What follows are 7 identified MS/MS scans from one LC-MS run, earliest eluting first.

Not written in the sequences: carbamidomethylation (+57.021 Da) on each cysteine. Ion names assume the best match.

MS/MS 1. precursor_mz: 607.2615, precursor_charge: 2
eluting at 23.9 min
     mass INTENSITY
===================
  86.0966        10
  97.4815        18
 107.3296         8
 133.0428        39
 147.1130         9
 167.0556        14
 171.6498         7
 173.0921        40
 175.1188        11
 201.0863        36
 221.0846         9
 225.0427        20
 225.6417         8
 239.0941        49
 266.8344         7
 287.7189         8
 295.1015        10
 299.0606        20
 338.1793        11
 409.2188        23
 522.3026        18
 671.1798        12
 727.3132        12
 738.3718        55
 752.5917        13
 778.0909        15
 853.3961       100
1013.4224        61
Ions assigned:
175.1188 y1 +R
338.1793 y2 +Y
409.2188 y3 +A
522.3026 y4 +I
738.3718 y6 +SE
853.3961 y7 +D
1013.4224 y8 +C
201.0863 b2 +AE
173.0921 a2
86.0966 immonium L/I
133.0428 immonium C(cam)
Best hit: AECDSEIAYR
Conf.: near certain
Other possibilities: none found

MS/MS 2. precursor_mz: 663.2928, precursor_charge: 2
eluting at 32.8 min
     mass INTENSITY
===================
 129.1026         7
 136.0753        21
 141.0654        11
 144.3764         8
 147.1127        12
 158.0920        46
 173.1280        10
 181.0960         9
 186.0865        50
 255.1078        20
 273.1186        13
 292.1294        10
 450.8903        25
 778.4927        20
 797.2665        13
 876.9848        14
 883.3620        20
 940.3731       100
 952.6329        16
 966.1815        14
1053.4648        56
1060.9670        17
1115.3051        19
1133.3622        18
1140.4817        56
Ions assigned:
147.1127 y1 +K
883.3620 y7
940.3731 y8 +G
1053.4648 y9 +L
1140.4817 y10 +S
186.0865 b2 +NA
273.1186 b3 +S
129.1026 y1-18
255.1078 b3-18
158.0920 a2
Best hit: NASLGCSWDSTK
Conf.: very likely
Other possibilities: none found

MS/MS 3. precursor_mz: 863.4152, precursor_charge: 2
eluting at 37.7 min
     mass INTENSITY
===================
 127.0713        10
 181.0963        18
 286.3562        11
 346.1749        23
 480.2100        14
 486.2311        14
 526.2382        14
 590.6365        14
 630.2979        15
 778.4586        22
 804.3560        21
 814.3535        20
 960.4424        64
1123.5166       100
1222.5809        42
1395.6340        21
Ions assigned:
804.3560 y6
960.4424 y8 +GV
1123.5166 y9 +Y
1222.5809 y10 +V
486.2311 b5-18
346.1749 int(PTF)
Best hit: GTPTFVYGVNHENYK
Conf.: very likely
Other possibilities: none found

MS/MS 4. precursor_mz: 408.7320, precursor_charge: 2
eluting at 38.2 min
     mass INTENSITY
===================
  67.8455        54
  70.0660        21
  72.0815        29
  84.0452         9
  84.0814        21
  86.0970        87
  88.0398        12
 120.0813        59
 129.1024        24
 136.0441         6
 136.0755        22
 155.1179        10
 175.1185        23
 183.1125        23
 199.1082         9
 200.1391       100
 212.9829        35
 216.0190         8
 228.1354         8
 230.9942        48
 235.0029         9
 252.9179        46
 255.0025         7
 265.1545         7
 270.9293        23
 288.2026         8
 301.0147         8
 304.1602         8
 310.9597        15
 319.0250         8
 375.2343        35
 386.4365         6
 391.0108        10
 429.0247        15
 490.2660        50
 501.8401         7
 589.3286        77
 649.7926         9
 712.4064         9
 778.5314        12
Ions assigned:
175.1185 y1 +R
288.2026 y2 +L
375.2343 y3 +S
490.2660 y4 +D
589.3286 y5 +V
228.1354 b2 +NL
200.1391 a2
72.0815 immonium V
86.0970 immonium L/I
88.0398 immonium D
Best hit: NLVDSLR
Conf.: very likely
Other possibilities: none found

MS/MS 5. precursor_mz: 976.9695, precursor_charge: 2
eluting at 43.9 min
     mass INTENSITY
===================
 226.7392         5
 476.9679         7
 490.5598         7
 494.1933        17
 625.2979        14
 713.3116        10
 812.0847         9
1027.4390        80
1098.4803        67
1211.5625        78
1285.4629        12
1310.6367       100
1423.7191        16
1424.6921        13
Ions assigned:
713.3116 y7
1027.4390 y10 +GQE
1098.4803 y11 +A
1211.5625 y12 +L
1310.6367 y13 +V
1423.7191 y14 +I
625.2979 b6-18
Best hit: EGNQTIVLAGQEYGSGSSR
Conf.: very likely
Other possibilities: none found

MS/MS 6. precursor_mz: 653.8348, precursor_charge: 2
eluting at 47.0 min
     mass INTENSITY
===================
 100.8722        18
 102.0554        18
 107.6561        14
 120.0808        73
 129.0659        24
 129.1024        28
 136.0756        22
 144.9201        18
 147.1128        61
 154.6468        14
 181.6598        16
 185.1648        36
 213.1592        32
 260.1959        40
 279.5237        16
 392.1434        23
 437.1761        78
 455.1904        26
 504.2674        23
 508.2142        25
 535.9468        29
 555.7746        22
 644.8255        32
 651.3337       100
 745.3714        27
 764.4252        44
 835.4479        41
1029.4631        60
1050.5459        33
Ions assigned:
147.1128 y1 +K
260.1959 y2 +I
504.2674 y4 +ED
651.3337 y5 +F
764.4252 y6 +I
835.4479 y7 +A
1050.5459 y9 +NT
129.1024 y1-18
455.1904 b4-17
1029.4631 b9-18
644.8255 p-18^2
392.1434 int(FED)
102.0554 immonium E
120.0808 immonium F
Best hit: QQNTAIFEDIK
Conf.: near certain
Other possibilities: none found

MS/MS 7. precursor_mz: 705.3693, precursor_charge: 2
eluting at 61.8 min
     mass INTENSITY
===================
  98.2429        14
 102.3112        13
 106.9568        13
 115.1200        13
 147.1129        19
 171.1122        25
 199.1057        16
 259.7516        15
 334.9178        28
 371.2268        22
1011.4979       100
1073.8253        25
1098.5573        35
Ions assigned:
147.1129 y1 +K
1011.4979 y9
1098.5573 y10 +S
199.1057 b2 +TP
171.1122 a2
Best hit: TPLSPADTVAYFK
Conf.: very likely
Other possibilities: none found

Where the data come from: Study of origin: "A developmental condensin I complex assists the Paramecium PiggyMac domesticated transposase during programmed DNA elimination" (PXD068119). The material is from Paramecium tetraurelia. Protein digestion was performed with trypsin. Measured on timsTOF Pro 2.